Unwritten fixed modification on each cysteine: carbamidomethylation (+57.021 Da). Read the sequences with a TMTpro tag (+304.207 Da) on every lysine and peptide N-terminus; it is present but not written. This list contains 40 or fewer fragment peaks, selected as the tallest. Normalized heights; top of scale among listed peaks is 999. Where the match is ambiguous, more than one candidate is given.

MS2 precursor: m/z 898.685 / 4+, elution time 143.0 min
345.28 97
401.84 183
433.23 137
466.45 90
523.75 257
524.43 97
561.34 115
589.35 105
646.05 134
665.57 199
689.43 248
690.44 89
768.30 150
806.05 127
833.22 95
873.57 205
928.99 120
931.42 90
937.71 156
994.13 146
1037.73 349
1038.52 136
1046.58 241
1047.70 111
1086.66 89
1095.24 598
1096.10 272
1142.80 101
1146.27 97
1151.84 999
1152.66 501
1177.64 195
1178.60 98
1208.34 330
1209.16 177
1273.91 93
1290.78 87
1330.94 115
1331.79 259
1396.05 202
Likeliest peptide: QQQLEDMIIDSLQWDDHREETEELMR
ID confidence: near certain
Ion assignments: 345.28 b3++, 401.84 b4++, 433.23 b1, 466.45 b5++, 561.34 b2, 589.35 b7++, 646.05 b8++, 665.57 y10++, 689.43 b3, 690.44 b3 isotope, 768.30 y18+++, 806.05 y19+++, 873.57 y13++, 937.71 y14++, 994.13 y15++, 1037.73 y16++, 1046.58 b6, 1047.70 b6 isotope, 1095.24 y17++, 1151.84 y18++, 1177.64 b7, 1178.60 b7 isotope, 1208.34 y19++, 1273.91 y20++, 1290.78 b8, 1330.94 y21++, 1396.05 y22++

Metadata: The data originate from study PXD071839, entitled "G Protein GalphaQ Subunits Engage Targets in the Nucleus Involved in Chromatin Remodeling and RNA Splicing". The biological material was derived from Homo sapiens. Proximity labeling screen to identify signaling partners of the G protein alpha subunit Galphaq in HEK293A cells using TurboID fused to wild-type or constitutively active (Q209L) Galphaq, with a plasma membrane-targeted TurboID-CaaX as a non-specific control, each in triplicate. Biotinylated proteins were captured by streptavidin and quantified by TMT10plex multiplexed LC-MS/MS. Sample details: strain: HEK293A; material: cells; extract: streptavidin pulldown of biotinylated proteins; multiplexed conditions: Galphaq(Q209L)-TurboID, Galphaq(wild type)-TurboID, TurboID-CaaX control. Digest: trypsin. Measured on Orbitrap Fusion (CID). Fragment masses are of low resolution, good to about 0.5 m/z.